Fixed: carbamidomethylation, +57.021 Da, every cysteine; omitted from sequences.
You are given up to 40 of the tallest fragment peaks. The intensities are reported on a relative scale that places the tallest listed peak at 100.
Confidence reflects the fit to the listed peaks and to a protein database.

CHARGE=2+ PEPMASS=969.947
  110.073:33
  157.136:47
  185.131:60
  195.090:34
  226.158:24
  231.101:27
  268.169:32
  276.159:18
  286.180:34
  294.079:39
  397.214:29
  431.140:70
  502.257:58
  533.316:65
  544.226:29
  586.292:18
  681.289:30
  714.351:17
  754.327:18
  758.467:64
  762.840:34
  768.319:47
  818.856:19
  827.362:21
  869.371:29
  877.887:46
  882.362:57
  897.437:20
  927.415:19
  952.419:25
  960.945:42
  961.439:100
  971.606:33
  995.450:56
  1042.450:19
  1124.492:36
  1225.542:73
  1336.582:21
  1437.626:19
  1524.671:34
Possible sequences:
1) ALTEGNQTELNSHLHCD (confidence 99%)
Modified residues: only the fixed ones
Formula: C78H123N25O31S
Calculated monoisotopic mass: 1937.8538 Da
Cleavages seen: 13 of 16
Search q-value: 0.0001
Ions assigned: 110.073 immonium H, 157.136 a2, 185.131 b2, 231.101 int. TE, 268.169 b3-18, 286.180 b3, 294.079 y2, 397.214 b4-18, 431.140 y3, 544.226 y4, 586.292 b6, 681.289 y5, 714.351 b7, 754.327 y13-17^2, 762.840 y13^2, 768.319 y6, 827.362 y14^2, 869.371 y15-17^2, 877.887 y15^2, 882.362 y7, 927.415 b9-17, 960.945 prec-18^2, 961.439 prec-17^2, 995.450 y8, 1124.492 y9, 1225.542 y10, 1336.582 y11-17, 1524.671 y13

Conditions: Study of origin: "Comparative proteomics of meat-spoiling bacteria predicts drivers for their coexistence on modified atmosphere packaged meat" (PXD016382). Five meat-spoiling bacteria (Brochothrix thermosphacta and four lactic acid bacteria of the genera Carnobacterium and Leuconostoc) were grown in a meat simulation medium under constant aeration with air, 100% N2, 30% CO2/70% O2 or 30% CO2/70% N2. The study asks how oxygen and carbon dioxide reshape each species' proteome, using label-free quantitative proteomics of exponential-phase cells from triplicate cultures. Experimental condition: material: bacterial cells; medium: meat simulation medium; time: exponential growth phase. Digestion of the proteins employed trypsin. Setup: Q Exactive HF-X, HCD.